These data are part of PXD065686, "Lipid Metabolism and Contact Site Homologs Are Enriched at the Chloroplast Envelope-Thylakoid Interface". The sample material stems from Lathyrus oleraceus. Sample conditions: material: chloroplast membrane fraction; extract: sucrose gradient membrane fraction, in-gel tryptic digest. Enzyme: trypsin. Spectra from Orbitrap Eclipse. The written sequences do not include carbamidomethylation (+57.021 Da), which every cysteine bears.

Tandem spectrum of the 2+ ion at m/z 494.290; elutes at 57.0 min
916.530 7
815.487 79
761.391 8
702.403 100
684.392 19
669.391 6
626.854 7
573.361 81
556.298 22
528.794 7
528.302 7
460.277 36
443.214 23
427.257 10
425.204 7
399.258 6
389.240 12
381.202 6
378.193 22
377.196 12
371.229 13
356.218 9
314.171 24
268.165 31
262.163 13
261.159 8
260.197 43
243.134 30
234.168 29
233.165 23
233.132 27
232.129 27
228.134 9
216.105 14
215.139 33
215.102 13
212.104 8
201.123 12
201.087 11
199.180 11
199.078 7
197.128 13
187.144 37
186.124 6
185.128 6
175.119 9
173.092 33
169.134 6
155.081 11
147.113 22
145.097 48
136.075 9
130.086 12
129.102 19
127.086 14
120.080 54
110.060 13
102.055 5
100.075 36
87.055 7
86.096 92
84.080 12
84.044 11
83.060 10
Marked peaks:
y1 +K	147.11
y2 +I	260.20
y3 +E	389.24
y4 +A	460.28
y5 +L	573.36
y6 +Q(+0.98)	702.40
y7 +L	815.49
y8 +T	916.53
b2 +AT	173.09
b5 +LQ(+0.98)L	528.30
y1-H2O	129.10
y1-NH3	130.09
y3-H2O	371.23
y6-H2O	684.39
b2-H2O	155.08
b3-H2O	268.17
a2	145.10
LA internal	185.13
TL-CO internal	187.14
TL-H2O internal	197.13
AE internal	201.09
TL internal	215.14
LQ(+0.98) internal	243.13
Q(+0.98)LA internal	314.17
LQ(+0.98)L internal	356.22
LQ(+0.98)LA internal	427.26
Q(+0.98)LAE internal	443.21
imm(E-H2O)	84.04
imm(K-NH3)	84.08
imm(L/I)	86.10
imm(E)	102.06
Peptide matches:
1. ATLQ(+0.98)LAEIK, probability 99%
Modifications: deamidation on Q4; Calculated monoisotopic mass: 986.5648 Da; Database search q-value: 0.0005; Observed mass: 986.565 Da; Stretches of unproven order: none